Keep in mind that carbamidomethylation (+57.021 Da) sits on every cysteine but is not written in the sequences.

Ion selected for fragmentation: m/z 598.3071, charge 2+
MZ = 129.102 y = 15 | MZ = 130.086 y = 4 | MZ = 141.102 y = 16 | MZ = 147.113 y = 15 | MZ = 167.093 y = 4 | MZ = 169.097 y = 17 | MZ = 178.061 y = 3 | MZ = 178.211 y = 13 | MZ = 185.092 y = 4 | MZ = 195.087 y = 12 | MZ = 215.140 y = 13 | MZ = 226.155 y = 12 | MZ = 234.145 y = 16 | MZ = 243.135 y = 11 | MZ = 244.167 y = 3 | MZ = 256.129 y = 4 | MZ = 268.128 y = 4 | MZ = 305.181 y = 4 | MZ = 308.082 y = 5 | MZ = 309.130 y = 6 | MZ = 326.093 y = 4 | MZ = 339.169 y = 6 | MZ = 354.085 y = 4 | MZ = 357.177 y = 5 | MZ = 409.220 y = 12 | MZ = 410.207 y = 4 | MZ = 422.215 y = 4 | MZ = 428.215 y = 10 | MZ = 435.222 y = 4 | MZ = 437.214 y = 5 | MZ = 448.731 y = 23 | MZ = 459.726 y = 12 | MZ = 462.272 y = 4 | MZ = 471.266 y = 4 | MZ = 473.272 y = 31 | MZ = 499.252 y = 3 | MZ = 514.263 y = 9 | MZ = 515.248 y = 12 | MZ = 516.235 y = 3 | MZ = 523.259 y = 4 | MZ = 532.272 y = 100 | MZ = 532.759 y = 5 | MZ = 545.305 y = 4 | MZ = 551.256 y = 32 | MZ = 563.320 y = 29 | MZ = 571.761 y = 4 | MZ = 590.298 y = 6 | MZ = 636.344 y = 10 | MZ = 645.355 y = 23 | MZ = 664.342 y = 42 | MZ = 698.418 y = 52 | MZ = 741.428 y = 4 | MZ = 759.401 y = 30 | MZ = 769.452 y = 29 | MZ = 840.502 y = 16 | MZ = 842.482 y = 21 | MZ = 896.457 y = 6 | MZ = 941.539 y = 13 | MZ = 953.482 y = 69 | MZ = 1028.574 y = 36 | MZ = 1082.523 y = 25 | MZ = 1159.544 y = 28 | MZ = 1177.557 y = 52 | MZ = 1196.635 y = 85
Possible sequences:
#1 IEGHNIPSNSK (99%)
Modified residues: none
Calculated mass: 1194.5993 Da
Error: +0.3 ppm
Explained intensity: 48%
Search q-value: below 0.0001
Source protein: Heat shock factor protein isoform X1 (LOC113496886, A0A7E5VUP6)
Residues: 367-377
Species: Trichoplusia ni
Observed mass: 1194.600 Da
Order not shown by the fragments: S8-N9
Peak labels: y1 at 147.113; y2 at 234.145; y4 at 435.222; y5 at 532.272; y6 at 645.355; y7 at 759.401; y8 at 896.457; y8(2+) at 448.731; y9 at 953.482; y10 at 1082.523; b2 at 243.135; b4 at 437.214; b5 at 551.256; b6 at 664.342; y1-H2O at 129.102; y1-NH3 at 130.086; y5-H2O at 514.263; y5-NH3 at 515.248; y10-H2O(2+) at 532.759; a2 at 215.140; a4 at 409.220; a5 at 523.259; a6 at 636.344; int. GH-CO at 167.093; int. PS at 185.092; int. GH at 195.087; int. GHN at 309.130; int. GHNI at 422.215

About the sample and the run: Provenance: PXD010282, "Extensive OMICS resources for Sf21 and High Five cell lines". Organisms in this study: Spodoptera frugiperda and Trichoplusia ni. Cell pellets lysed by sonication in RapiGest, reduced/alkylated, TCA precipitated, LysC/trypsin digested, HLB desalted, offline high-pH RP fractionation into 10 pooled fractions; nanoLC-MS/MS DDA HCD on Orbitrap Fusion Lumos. Sample details: strain: High Five; material: cells; extract: tryptic peptides, high pH reversed-phase prefractionated; method: MaxQuant Andromeda peak list, HCD FTMS. Protease used: trypsin. Fragment m/z values are singly charged equivalents where a charge could be assigned, and as recorded otherwise.